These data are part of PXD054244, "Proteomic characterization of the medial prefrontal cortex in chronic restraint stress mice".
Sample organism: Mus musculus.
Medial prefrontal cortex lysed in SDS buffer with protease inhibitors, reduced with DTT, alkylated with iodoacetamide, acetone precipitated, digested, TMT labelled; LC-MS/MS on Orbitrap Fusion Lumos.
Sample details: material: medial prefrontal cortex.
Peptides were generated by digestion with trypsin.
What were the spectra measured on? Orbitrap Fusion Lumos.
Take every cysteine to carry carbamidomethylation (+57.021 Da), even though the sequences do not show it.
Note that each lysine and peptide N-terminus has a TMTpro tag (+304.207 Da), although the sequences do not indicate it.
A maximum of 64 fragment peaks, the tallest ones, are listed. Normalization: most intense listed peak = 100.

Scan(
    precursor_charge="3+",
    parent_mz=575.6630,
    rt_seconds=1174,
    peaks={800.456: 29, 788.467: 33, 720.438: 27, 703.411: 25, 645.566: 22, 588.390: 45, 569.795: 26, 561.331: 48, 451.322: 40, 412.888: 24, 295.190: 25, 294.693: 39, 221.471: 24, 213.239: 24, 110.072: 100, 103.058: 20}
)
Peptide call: AGQINHPDHK (prob. 99%)
Mods: only the fixed ones
Calculated monoisotopic mass: 1723.9615 Da
Share of listed intensity explained: 65%
Bonds covered: 6 of 9
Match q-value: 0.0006
Species: Mus musculus
Stretches of unproven order: A1-Q3, I4-N5
Annotation:
| m/z | ion |
|---|---|
| 451.322 | y1+ +K |
| 588.390 | y2+ +H |
| 294.693 | y2++ |
| 703.411 | y3+ +D |
| 800.456 | y4+ +P |
| 561.331 | b3+ +AGQ |
| 788.467 | b5+ +IN |
| 110.072 | H immonium |